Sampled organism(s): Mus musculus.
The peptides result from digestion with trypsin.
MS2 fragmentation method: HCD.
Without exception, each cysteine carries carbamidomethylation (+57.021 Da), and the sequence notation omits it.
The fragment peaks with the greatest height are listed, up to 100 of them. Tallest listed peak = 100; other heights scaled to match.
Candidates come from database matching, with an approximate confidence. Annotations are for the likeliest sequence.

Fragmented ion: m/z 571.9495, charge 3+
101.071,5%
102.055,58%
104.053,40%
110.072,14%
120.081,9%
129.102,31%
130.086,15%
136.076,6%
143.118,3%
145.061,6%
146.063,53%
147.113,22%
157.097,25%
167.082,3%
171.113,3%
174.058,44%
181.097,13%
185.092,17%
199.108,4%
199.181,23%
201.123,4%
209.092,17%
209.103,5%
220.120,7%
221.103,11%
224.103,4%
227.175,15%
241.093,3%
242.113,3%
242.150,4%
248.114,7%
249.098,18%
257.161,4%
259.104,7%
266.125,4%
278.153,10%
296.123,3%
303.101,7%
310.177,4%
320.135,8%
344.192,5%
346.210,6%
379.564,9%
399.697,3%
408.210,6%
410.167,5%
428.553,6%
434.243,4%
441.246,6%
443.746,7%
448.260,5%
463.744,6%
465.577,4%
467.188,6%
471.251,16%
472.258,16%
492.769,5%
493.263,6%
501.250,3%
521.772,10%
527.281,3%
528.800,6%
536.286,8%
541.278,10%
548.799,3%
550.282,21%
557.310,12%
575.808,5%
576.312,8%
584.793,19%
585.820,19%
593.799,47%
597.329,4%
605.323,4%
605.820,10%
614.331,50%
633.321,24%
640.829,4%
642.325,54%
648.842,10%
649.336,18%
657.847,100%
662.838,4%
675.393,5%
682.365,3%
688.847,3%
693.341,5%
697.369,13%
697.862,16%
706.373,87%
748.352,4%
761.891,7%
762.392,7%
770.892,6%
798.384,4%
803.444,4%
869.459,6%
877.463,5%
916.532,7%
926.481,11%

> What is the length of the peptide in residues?
17 residues in total.

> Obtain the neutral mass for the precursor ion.
Subtract 1.00728 from the m/z and multiply the result by 3: 1712.827 Da.

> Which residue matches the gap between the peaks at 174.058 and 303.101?
The residue mass of glutamate (E) is 129.043, which matches the gap of 129.043.

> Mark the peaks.
147.113 (y1 +K); 576.312 (y5); 443.746 (y8++ +PGR); 472.258 (y9++ +G); 528.800 (y10++ +L); 557.310 (y11++ +G); 585.820 (y12++ +G); 614.331 (y13++ +G); 657.847 (y14++ +S); 706.373 (y15++ +P); 471.251 (y15+++); 770.892 (y16++ +E); 174.058 (b1 +[+42.0106]-M); 303.101 (b2 +E); 129.102 (y1-H2O); 130.086 (y1-NH3); 869.459 (y8-NH3); 926.481 (y9-NH3); 463.744 (y9-NH3++); 548.799 (y11-NH3++); 605.323 (y13-H2O++); 605.820 (y13-NH3++); 648.842 (y14-H2O++); 649.336 (y14-NH3++); 697.369 (y15-H2O++); 697.862 (y15-NH3++); 761.891 (y16-H2O++); 146.063 (a1); 143.118 (int(GL-CO)); 145.061 (int(SG)); 157.097 (int(PS-CO)); 167.082 (int(PS-H2O)); 171.113 (int(GL)); 185.092 (int(PS)); 224.103 (int(PSG-H2O)); 242.113 (int(PSG)); 259.104 (int(SGGG)); 102.055 (Imm-E); 104.053 (Imm-M); 762.392 (y16-H2O++ iso1)

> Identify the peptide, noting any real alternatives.
[+42.0106]-MEPSGGGLGPGRGTRDK
ID confidence: 0.99